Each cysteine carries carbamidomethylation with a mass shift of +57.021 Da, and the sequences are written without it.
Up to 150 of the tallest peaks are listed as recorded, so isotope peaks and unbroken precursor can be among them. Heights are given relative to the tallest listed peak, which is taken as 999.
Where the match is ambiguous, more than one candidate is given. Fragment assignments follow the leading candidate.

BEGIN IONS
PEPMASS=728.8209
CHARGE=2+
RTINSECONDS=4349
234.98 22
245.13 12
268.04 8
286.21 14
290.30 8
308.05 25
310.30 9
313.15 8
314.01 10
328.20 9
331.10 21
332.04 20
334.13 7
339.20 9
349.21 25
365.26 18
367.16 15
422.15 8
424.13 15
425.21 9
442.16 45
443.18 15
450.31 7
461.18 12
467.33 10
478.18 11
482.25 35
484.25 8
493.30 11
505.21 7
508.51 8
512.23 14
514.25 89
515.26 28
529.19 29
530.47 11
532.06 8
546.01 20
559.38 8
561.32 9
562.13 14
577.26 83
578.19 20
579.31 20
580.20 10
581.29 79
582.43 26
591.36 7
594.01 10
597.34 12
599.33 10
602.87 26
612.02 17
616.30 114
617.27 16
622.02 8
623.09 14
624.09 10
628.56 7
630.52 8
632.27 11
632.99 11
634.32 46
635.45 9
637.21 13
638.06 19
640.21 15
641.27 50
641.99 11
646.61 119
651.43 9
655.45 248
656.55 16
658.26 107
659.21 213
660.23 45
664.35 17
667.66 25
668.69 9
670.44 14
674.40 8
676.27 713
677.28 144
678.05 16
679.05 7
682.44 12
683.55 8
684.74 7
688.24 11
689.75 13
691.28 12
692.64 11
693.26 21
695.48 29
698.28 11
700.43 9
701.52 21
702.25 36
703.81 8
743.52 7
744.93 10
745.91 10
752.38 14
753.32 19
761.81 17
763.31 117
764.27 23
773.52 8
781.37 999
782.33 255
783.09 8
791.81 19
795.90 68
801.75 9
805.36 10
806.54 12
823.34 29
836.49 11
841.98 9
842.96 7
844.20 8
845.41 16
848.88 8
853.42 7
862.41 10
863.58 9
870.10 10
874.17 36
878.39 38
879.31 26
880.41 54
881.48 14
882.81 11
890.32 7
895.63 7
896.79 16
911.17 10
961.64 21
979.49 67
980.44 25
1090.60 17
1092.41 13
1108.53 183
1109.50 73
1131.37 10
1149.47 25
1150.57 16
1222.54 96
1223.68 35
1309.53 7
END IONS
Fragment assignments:
| m/z | ion |
|---|---|
| 234.98 | y2 +SE |
| 349.21 | y3 +N |
| 579.31 | y5 +TE |
| 676.27 | y6 +P |
| 823.34 | y7 +F |
| 880.41 | y8 +G |
| 1149.47 | y11 +GPD |
| 308.05 | b3 +HGI |
| 577.26 | b6 +GPD |
| 634.32 | b7 +G |
| 781.37 | b8 +F |
| 878.39 | b9 +P |
| 979.49 | b10 +T |
| 1108.53 | b11 +E |
| 1222.54 | b12 +N |
| 655.45 | b13++ +S |
| 331.10 | y3-H2O |
| 658.26 | y6-H2O |
| 659.21 | y6-NH3 |
| 616.30 | b7-H2O |
| 763.31 | b8-H2O |
| 578.19 | b6 iso1 |
| 580.20 | y5 iso1 |
| 617.27 | b7-H2O iso1 |
| 635.45 | b7 iso1 |
| 660.23 | y6-NH3 iso1 |
| 677.28 | y6 iso1 |
| 764.27 | b8-H2O iso1 |
| 782.33 | b8 iso1 |
| 879.31 | b9 iso1 |
| 881.48 | y8 iso1 |
| 980.44 | b10 iso1 |
| 1109.50 | b11 iso1 |
| 1150.57 | y11 iso1 |
| 1223.68 | b12 iso1 |
Leading candidate: HGIGPDGFPTENSE
Match confidence: 99%
Modified residues: none | Calculated monoisotopic mass: 1455.6266 Da | Precursor error: +0.4 ppm | Explained intensity: 68% | Taxon: Schizosaccharomyces pombe | Precursor neutral mass: 1455.627 Da | Stretches of unproven order: H1-I3, G4-D6

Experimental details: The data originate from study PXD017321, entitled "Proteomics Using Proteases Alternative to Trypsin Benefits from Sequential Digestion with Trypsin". The sample was obtained from Schizosaccharomyces pombe OY26. Recorded for this sample: strain: oy26; material: whole cell lysate; extract: in-gel digest with GluC. Proteolysis: Glu-C. Peptides were fragmented with CID and the spectra were recorded on LTQ Orbitrap Elite. Fragment tolerance: 0.5 m/z.